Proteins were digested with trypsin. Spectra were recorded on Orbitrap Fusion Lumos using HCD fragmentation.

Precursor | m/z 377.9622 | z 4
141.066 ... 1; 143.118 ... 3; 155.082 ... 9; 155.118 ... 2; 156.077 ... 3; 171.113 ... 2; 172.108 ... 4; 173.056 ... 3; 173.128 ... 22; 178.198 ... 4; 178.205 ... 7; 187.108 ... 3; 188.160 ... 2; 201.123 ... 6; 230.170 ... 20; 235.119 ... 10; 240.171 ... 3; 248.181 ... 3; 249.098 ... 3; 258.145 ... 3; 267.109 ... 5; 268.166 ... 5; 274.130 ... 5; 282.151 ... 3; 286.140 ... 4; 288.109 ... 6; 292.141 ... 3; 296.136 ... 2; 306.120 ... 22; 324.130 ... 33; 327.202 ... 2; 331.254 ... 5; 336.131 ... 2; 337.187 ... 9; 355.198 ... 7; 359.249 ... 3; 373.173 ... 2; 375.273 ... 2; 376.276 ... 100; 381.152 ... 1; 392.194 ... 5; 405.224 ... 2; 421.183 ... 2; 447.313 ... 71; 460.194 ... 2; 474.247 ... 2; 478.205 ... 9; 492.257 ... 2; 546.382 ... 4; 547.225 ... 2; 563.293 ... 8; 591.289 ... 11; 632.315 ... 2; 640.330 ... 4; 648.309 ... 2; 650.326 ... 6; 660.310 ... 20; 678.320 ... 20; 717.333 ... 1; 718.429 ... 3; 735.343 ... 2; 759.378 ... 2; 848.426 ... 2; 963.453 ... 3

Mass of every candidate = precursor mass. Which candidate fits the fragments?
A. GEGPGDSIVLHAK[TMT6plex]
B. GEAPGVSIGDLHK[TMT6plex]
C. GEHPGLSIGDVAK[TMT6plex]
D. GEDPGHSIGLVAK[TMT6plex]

The answer is C, GEHPGLSIGDVAK[TMT6plex].

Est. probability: 99%
Ion assignments: 143.12 (int. GL-CO), 155.08 (int. PG), 171.11 (int. GL), 173.06 (int. GD), 173.13 (int. LS-CO), 201.12 (int. LS), 230.17 (cleaved tag), 235.12 (int. HP), 249.10 (int. EH-H2O), 258.15 (int. GLS), 267.11 (int. EH), 268.17 (int. PGL), 286.14 (int. IGD), 292.14 (int. HPG), 296.14 (a(3)), 306.12 (b(3)-H2O), 324.13 (b(3)), 355.20 (int. PGLS), 359.25 (y(1)-NH3), 373.17 (int. SIGD), 376.28 (y(1)), 405.22 (int. HPGL), 421.18 (b(4)), 447.31 (y(2)), 460.19 (b(5)-H2O), 478.21 (b(5)), 546.38 (y(3)), 563.29 (a(6)), 591.29 (b(6)), 650.33 (a(7)), 660.31 (b(7)-H2O), 678.32 (b(7)), 718.43 (y(5)), 848.43 (b(9)), 963.45 (b(10))